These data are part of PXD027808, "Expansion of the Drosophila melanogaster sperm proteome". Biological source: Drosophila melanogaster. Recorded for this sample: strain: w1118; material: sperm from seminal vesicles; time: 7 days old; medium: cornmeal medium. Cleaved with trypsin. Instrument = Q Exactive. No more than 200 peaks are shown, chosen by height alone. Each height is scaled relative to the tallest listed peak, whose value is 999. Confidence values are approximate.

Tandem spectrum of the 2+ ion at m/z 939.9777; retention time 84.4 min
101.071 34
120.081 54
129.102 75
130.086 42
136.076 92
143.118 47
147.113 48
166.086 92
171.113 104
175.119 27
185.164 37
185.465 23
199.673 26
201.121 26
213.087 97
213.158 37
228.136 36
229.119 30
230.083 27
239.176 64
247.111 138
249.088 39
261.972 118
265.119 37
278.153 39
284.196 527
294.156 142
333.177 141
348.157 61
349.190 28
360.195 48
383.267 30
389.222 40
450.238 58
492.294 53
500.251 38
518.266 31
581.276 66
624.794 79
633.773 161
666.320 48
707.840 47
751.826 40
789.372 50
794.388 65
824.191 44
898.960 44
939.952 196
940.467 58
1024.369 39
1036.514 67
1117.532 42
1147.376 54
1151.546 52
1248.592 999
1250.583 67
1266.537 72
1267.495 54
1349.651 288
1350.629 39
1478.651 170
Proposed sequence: GIIVM[Oxidation]TPDLENVMTAMK (confidence 90%)
Mods: oxidation on M5; Molecular formula: C80H139N19O26S3; Theoretical neutral mass: 1877.9301 Da; Precursor error: +5.7 ppm; Explained intensity: 62%; Organism: Drosophila melanogaster; Precursor neutral mass: 1877.941 Da
Labelled peaks:
- 1248.592: y11
- 284.196: b3
- 1349.651: y12
- 1478.651: y13-18
- 247.111: internal-VM[Oxidation]
- 171.113: b2
- 213.087: internal-PD
- 624.794: y11^2+
- 129.102: y1-18
- 1036.514: y9
- 581.276: y5
- 794.388: y7
- 348.157: internal-VM[Oxidation]T
- 450.238: y4
- 1151.546: y10
- 789.372: y14-18^2+
- 147.113: y1
- 666.320: y12-18^2+
- 360.195: internal-IVM[Oxidation]
- 143.118: a2
- 130.086: y1-17
- 249.088: internal-M[Oxidation]T
- 278.153: y2
- 213.158: internal-IV
- 185.164: internal-IV-28
- 229.119: internal-DL
- 383.267: b4
- 349.190: y3